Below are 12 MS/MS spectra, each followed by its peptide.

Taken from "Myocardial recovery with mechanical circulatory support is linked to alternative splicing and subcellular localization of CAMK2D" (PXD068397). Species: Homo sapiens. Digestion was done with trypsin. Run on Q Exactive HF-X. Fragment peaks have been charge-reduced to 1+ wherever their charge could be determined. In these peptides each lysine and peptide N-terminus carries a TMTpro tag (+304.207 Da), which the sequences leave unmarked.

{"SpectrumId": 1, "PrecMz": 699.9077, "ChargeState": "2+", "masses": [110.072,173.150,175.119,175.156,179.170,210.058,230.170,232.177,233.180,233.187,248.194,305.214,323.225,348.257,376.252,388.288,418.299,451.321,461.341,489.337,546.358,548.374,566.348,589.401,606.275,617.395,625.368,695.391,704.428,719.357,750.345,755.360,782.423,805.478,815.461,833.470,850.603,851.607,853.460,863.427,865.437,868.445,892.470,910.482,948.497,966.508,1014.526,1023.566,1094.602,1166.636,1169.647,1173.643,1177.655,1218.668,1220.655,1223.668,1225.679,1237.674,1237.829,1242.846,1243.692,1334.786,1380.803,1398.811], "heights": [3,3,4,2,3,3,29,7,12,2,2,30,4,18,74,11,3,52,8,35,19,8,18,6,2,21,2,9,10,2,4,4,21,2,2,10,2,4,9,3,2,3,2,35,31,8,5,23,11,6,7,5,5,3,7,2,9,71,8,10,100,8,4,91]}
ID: AIGASEDK
Est. probability: 99%
Alternatives: none found
Calculated monoisotopic mass: 1397.8011 Da
Explained intensity: 57%
Neutral mass: 1397.801 Da
Order taken from the database: none
Peak labels:
- 451.321: y1
- 566.348: y2
- 695.391: y3
- 782.423: y4
- 853.460: y5
- 910.482: y6
- 1023.566: y7
- 376.252: b1
- 489.337: b2
- 546.358: b3
- 617.395: b4
- 704.428: b5
- 833.470: b6
- 948.497: b7
- 892.470: y6-H2O
- 815.461: b6-H2O
- 348.257: a1
- 461.341: a2
- 589.401: a4
- 805.478: a6
- 1398.811: prec
- 305.214: whole tag

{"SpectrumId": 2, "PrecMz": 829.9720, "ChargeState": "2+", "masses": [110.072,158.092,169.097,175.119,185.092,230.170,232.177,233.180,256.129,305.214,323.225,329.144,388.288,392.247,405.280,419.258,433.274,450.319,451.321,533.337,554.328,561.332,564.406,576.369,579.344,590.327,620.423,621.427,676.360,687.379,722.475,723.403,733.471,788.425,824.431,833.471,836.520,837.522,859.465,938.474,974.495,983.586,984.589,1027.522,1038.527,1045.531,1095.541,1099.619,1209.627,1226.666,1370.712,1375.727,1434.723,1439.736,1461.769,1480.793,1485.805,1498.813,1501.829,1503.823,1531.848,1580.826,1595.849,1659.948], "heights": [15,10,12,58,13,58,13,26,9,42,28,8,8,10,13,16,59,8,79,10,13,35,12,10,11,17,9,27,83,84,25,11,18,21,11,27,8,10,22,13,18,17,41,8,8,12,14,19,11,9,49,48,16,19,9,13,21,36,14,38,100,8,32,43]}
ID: QQN[Deamidated]FNTGIK
Est. probability: 99%
Alternatives: none found
Calculated monoisotopic mass: 1657.9285 Da
Explained intensity: 28%
Neutral mass: 1657.929 Da
Order taken from the database: none
Peak labels:
- 451.321: y1
- 564.406: y2
- 621.427: y3
- 722.475: y4
- 836.520: y5
- 983.586: y6
- 1226.666: y8
- 433.274: b1
- 561.332: b2
- 676.360: b3
- 1038.527: b6
- 1095.541: b7
- 405.280: a1
- 533.337: a2
- 305.214: whole tag

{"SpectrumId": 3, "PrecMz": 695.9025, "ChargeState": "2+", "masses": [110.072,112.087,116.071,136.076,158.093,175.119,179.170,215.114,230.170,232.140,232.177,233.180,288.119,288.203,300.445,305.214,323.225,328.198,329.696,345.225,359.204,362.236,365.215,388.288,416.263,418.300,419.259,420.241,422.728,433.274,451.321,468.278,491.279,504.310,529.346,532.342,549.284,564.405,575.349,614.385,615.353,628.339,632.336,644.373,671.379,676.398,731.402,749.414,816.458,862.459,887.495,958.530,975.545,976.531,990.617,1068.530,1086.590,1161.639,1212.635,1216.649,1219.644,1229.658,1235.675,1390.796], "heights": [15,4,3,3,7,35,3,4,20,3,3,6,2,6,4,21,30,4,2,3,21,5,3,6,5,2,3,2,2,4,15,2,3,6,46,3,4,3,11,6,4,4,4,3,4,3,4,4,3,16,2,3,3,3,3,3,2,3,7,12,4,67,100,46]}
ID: GAAATADLALGR
Est. probability: 99%
Alternatives: none found
Calculated monoisotopic mass: 1389.7901 Da
Explained intensity: 37%
Neutral mass: 1389.790 Da
Order taken from the database: none
Peak labels:
- 175.119: y1
- 232.140: y2
- 345.225: y3
- 416.263: y4
- 529.346: y5
- 644.373: y6
- 816.458: y8
- 887.495: y9
- 958.530: y10
- 362.236: b1
- 433.274: b2
- 504.310: b3
- 575.349: b4
- 676.398: b5
- 862.459: b7
- 975.545: b8
- 158.093: y1-NH3
- 215.114: y2-NH3
- 328.198: y3-NH3
- 1390.796: prec
- 288.119: int TAD
- 112.087: immonium R-NH3
- 305.214: whole tag

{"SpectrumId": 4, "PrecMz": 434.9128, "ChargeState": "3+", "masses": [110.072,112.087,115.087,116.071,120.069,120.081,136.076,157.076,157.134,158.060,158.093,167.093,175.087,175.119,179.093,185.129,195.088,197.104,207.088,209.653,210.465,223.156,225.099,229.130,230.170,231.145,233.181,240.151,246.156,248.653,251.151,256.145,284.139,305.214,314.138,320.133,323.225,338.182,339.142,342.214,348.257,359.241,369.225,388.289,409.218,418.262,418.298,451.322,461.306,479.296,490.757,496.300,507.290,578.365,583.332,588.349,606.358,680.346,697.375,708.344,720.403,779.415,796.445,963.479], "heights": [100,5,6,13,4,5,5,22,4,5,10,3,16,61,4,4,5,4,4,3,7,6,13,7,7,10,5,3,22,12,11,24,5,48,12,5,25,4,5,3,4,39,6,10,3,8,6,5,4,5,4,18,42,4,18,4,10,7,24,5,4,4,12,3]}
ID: W[Oxidation]VNSHLAR
Est. probability: 90%
Alternatives: none found
Calculated monoisotopic mass: 1301.7165 Da
Explained intensity: 68%
Neutral mass: 1301.717 Da
Order taken from the database: none
Peak labels:
- 175.119: y1
- 246.156: y2
- 359.241: y3
- 496.300: y4
- 248.653: y4²⁺
- 583.332: y5
- 697.375: y6
- 796.445: y7
- 507.290: b1
- 606.358: b2
- 720.403: b3
- 158.093: y1-NH3
- 229.130: y2-NH3
- 342.214: y3-NH3
- 680.346: y6-NH3
- 779.415: y7-NH3
- 588.349: b2-H2O
- 479.296: a1
- 578.365: a2
- 157.134: int LA-CO
- 185.129: int LA
- 197.104: int SH-CO
- 207.088: int SH-H2O
- 223.156: int HL-CO
- 225.099: int SH
- 251.151: int HL
- 338.182: int SHL
- 339.142: int NSH
- 409.218: int SHLA
- 110.072: immonium H
- 112.087: immonium R-NH3
- 305.214: whole tag

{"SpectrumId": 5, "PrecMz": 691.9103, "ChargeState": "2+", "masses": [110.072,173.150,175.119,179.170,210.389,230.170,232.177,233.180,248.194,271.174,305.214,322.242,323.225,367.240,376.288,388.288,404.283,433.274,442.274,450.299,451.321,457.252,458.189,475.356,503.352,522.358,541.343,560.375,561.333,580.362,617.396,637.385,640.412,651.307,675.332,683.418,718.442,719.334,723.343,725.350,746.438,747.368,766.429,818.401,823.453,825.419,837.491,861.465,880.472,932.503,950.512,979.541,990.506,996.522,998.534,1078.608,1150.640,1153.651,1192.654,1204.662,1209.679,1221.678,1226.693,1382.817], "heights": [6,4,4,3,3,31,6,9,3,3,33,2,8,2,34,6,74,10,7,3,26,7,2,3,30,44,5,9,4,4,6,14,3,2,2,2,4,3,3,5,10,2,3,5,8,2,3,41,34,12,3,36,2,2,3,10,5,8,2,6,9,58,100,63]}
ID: VVGGEDAK
Est. probability: 99%
Alternatives: none found
Calculated monoisotopic mass: 1381.8062 Da
Explained intensity: 56%
Neutral mass: 1381.806 Da
Order taken from the database: none
Peak labels:
- 451.321: y1
- 522.358: y2
- 637.385: y3
- 766.429: y4
- 823.453: y5
- 880.472: y6
- 979.541: y7
- 404.283: b1
- 503.352: b2
- 560.375: b3
- 617.396: b4
- 746.438: b5
- 861.465: b6
- 932.503: b7
- 376.288: a1
- 475.356: a2
- 718.442: a5
- 1382.817: prec
- 305.214: whole tag

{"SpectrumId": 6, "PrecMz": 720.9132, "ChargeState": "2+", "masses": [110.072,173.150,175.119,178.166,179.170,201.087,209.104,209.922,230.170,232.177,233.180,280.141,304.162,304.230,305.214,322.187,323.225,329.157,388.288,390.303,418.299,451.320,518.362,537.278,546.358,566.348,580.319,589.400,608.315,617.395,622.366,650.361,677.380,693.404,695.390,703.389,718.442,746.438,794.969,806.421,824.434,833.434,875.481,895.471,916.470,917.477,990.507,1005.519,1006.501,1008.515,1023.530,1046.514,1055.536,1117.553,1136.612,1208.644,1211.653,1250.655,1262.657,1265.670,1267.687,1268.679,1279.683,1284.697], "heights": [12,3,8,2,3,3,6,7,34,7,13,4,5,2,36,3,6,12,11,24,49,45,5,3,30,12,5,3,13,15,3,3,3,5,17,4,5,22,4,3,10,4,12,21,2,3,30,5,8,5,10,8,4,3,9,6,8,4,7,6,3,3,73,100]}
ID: LQAEEDK
Est. probability: 99%
Alternatives: none found
Calculated monoisotopic mass: 1439.8117 Da
Explained intensity: 47%
Neutral mass: 1439.812 Da
Order taken from the database: none
Peak labels:
- 451.320: y1
- 566.348: y2
- 695.390: y3
- 824.434: y4
- 895.471: y5
- 1023.530: y6
- 418.299: b1
- 546.358: b2
- 617.395: b3
- 746.438: b4
- 875.481: b5
- 990.507: b6
- 677.380: y3-H2O
- 806.421: y4-H2O
- 1005.519: y6-H2O
- 1006.501: y6-NH3
- 390.303: a1
- 518.362: a2
- 589.400: a3
- 718.442: a4
- 201.087: int AE
- 305.214: whole tag

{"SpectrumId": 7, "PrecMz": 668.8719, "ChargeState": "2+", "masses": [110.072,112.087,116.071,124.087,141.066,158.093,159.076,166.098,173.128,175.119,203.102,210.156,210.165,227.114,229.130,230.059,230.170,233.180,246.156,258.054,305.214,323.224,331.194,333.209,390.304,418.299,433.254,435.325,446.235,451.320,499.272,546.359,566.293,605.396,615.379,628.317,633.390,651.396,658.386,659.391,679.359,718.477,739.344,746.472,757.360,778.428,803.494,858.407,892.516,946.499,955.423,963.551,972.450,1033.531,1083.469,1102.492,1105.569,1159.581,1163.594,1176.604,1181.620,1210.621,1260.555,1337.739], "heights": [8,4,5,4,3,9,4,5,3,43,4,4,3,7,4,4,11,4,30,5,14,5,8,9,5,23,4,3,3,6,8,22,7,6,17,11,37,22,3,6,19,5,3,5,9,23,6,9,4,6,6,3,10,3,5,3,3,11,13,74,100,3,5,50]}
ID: SSAEVIAQ[Deamidated]AR
Est. probability: 98%
Alternatives: none found
Calculated monoisotopic mass: 1335.7319 Da
Explained intensity: 20%
Neutral mass: 1335.729 Da
Order taken from the database: S1-E4, A7-Q8
Peak labels:
- 175.119: y1
- 246.156: y2
- 446.235: y4
- 658.386: y6
- 679.359: b4
- 778.428: b5
- 158.093: y1-NH3
- 229.130: y2-NH3
- 112.087: immonium R-NH3
- 305.214: whole tag

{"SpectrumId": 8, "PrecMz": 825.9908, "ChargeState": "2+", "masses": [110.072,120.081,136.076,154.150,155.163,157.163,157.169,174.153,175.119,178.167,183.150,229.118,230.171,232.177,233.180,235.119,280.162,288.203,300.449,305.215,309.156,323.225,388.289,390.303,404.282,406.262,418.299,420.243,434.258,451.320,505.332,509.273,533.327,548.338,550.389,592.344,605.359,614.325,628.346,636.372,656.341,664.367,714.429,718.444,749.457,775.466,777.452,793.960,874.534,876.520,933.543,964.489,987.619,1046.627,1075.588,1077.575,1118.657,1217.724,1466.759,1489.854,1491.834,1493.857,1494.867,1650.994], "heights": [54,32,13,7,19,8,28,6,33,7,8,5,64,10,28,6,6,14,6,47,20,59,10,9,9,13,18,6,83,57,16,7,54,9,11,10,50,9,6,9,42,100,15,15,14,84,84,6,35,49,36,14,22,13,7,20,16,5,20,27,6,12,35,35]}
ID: EVMLVGIGD[Dehydrated]K
Est. probability: 90%
Alternatives: none found
Calculated monoisotopic mass: 1649.9672 Da
Explained intensity: 51%
Neutral mass: 1649.967 Da
Order taken from the database: none
Peak labels:
- 451.320: y1
- 548.338: y2
- 605.359: y3
- 718.444: y4
- 775.466: y5
- 874.534: y6
- 987.619: y7
- 1118.657: y8
- 1217.724: y9
- 434.258: b1
- 533.327: b2
- 664.367: b3
- 777.452: b4
- 876.520: b5
- 933.543: b6
- 1046.627: b7
- 406.262: a1
- 505.332: a2
- 636.372: a3
- 749.457: a4
- 305.215: whole tag

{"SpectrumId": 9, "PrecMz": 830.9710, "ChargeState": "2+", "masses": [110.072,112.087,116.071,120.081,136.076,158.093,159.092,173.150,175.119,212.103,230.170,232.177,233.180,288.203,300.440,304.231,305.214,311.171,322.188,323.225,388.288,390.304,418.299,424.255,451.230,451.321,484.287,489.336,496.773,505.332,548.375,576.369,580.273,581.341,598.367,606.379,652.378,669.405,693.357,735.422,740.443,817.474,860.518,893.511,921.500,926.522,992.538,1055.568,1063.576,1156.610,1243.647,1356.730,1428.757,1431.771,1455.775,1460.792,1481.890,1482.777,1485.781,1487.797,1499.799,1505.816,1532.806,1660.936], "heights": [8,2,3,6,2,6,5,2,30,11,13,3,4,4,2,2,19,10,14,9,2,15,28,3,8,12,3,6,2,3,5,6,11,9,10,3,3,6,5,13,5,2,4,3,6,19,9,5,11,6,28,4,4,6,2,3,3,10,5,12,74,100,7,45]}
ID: ISTEWAAPNVLR
Est. probability: 99%
Alternatives: none found
Calculated monoisotopic mass: 1659.9269 Da
Explained intensity: 46%
Neutral mass: 1659.927 Da
Order taken from the database: P8-V10
Peak labels:
- 175.119: y1
- 288.203: y2
- 598.367: y5
- 669.405: y6
- 740.443: y7
- 926.522: y8
- 1055.568: y9
- 1156.610: y10
- 1243.647: y11
- 418.299: b1
- 505.332: b2
- 606.379: b3
- 735.422: b4
- 921.500: b5
- 992.538: b6
- 1063.576: b7
- 158.093: y1-NH3
- 484.287: y4-NH3
- 581.341: y5-NH3
- 652.378: y6-NH3
- 390.304: a1
- 893.511: a5
- 1660.936: prec
- 311.171: int PNV
- 424.255: int PNVL
- 112.087: immonium R-NH3
- 159.092: immonium W
- 305.214: whole tag

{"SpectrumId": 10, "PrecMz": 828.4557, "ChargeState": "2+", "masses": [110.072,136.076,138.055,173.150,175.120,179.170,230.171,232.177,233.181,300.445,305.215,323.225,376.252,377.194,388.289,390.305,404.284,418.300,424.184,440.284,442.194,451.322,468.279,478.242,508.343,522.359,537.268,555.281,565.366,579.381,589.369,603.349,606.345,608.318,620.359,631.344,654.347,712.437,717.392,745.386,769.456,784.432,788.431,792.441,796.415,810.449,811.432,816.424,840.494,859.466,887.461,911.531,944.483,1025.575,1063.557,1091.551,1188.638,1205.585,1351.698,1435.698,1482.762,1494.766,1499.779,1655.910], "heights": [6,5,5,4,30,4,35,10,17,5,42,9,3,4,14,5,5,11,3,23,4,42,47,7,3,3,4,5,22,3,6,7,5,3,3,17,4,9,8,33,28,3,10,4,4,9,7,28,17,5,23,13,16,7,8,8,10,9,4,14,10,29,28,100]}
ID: YYNAAGFNK
Est. probability: 99%
Alternatives: none found
Calculated monoisotopic mass: 1654.8964 Da
Explained intensity: 62%
Neutral mass: 1654.897 Da
Order taken from the database: none
Peak labels:
- 451.322: y1
- 565.366: y2
- 712.437: y3
- 769.456: y4
- 840.494: y5
- 911.531: y6
- 1025.575: y7
- 1188.638: y8
- 468.279: b1
- 631.344: b2
- 745.386: b3
- 816.424: b4
- 887.461: b5
- 944.483: b6
- 1091.551: b7
- 1205.585: b8
- 440.284: a1
- 603.349: a2
- 717.392: a3
- 788.431: a4
- 859.466: a5
- 1063.557: a7
- 1655.910: prec
- 136.076: immonium Y
- 305.215: whole tag

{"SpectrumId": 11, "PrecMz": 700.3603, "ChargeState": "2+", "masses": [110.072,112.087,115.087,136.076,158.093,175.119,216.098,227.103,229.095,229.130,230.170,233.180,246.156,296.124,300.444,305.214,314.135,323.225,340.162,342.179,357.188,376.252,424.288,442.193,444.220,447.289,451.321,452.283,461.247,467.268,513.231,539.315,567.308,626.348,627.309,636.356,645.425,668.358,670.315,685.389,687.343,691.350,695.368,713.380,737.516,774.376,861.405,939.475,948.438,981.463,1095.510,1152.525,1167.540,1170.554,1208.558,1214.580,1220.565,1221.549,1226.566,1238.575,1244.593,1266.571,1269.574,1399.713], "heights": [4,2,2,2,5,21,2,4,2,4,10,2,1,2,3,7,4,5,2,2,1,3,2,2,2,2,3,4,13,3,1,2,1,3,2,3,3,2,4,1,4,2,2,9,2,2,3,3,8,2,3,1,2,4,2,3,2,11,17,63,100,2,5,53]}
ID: FSSSPESQAR
Est. probability: 99%
Alternatives: none found
Calculated monoisotopic mass: 1398.7064 Da
Explained intensity: 37%
Neutral mass: 1398.706 Da
Order taken from the database: P5-E6, S7-Q8
Peak labels:
- 175.119: y1
- 246.156: y2
- 461.247: y4
- 687.343: y6
- 774.376: y7
- 861.405: y8
- 948.438: y9
- 452.283: b1
- 539.315: b2
- 626.348: b3
- 713.380: b4
- 939.475: b6
- 158.093: y1-NH3
- 229.130: y2-NH3
- 357.188: y3-NH3
- 444.220: y4-NH3
- 670.315: y6-NH3
- 695.368: b4-H2O
- 424.288: a1
- 685.389: a4
- 691.350: prec-H2O²⁺
- 1399.713: prec
- 296.124: int SPE-H2O
- 314.135: int SPE
- 442.193: int PESQ
- 513.231: int PESQA
- 112.087: immonium R-NH3
- 305.214: whole tag

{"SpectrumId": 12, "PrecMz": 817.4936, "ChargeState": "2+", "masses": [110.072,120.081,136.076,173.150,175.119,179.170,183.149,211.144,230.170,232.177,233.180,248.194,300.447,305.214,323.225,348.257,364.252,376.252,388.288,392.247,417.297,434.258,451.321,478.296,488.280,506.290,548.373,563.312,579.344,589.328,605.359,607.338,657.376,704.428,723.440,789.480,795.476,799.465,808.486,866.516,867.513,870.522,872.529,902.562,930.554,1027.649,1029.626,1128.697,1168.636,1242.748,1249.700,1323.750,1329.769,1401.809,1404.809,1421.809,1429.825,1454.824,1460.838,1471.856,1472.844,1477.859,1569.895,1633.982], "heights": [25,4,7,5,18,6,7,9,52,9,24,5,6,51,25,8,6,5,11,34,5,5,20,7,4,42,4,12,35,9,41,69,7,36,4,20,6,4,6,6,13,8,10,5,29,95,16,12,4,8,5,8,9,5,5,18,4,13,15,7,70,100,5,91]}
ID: SNTPILVD[Dehydrated]GK
Est. probability: 90%
Alternatives: none found
Calculated monoisotopic mass: 1632.9696 Da
Explained intensity: 51%
Neutral mass: 1632.973 Da
Order taken from the database: P4-L6, D8-G9
Peak labels:
- 451.321: y1
- 605.359: y3
- 704.428: y4
- 1027.649: y7
- 1128.697: y8
- 1242.748: y9
- 392.247: b1
- 506.290: b2
- 607.338: b3
- 930.554: b6
- 1029.626: b7
- 488.280: b2-H2O
- 589.328: b3-H2O
- 799.465: b5-H2O
- 364.252: a1
- 478.296: a2
- 579.344: a3
- 902.562: a6
- 808.486: prec-H2O²⁺
- 1633.982: prec
- 305.214: whole tag